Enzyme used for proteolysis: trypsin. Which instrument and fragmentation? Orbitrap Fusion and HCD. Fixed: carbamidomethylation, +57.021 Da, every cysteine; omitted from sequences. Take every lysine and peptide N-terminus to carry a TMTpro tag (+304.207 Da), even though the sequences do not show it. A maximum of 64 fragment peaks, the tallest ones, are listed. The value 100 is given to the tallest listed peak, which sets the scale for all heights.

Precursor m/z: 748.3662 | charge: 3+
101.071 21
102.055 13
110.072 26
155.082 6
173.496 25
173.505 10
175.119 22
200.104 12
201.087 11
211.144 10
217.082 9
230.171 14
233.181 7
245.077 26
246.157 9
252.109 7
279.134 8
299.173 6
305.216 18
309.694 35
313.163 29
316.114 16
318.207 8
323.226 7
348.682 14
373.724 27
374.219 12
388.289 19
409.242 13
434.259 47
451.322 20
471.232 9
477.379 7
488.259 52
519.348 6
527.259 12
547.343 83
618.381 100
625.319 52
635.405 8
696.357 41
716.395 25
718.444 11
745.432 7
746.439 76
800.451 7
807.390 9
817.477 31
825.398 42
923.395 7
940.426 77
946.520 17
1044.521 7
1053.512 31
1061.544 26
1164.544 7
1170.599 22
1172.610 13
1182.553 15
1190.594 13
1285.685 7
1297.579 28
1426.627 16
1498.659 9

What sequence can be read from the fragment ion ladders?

The precursor ion (m/z 748.3662, charge 3+) has a neutral mass of 2242.077 Da.

y series, read from the C-terminus, beginning at water plus a proton (19.018):
y1 175.119: +156.101 = R
y2 246.157: +71.038 = A
y3 374.219: +128.062 = Q
y4 488.259: +114.040 = N
y5 625.319: +137.060 = H
y6 696.357: +71.038 = A
y7 825.398: +129.041 = E
y8 940.426: +115.028 = D
y9 1053.512: +113.086 = L/I
y10 1182.553: +129.041 = E
y11 1297.579: +115.026 = D
y12 1426.627: +129.048 = E
Spacing between the final y ion and MH+: 816.46 = a gap (residues unknown)

Reading from the N-terminal end, the b series starts at a proton (1.007):
b1 434.259: +433.252 = E with the terminal +304.21
b2 547.343: +113.084 = L/I
b3 618.381: +71.038 = A
b4 746.439: +128.058 = Q
b5 817.477: +71.038 = A
b6 946.520: +129.043 = E
b7 1061.544: +115.024 = D
b8 1190.594: +129.050 = E

The peptide comes out as ELAQAEDELDEAHNQAR, calculated mass 2242.079 Da. The ladders do not distinguish L from I.

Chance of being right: 0.99
Explained peaks:
* 175.119 = y1
* 246.157 = y2
* 374.219 = y3
* 488.259 = y4
* 625.319 = y5
* 313.163 = y5^2
* 696.357 = y6
* 348.682 = y6^2
* 825.398 = y7
* 940.426 = y8
* 1053.512 = y9
* 527.259 = y9^2
* 1182.553 = y10
* 1297.579 = y11
* 1426.627 = y12
* 434.259 = b1
* 547.343 = b2
* 618.381 = b3
* 746.439 = b4
* 817.477 = b5
* 946.520 = b6
* 1061.544 = b7
* 1190.594 = b8
* 471.232 = y4-17
* 807.390 = y7-18
* 923.395 = y8-17
* 1164.544 = y10-18
* 800.451 = b5-17
* 1044.521 = b7-17
* 519.348 = a2
* 718.444 = a4
* 200.104 = internal-AQ
* 201.087 = internal-AE
* 217.082 = internal-ED-28
* 245.077 = internal-ED
* 252.109 = internal-HN
* 316.114 = internal-AED
* 101.071 = imm(Q)
* 102.055 = imm(E)
* 110.072 = imm(H)
* 305.216 = intact tag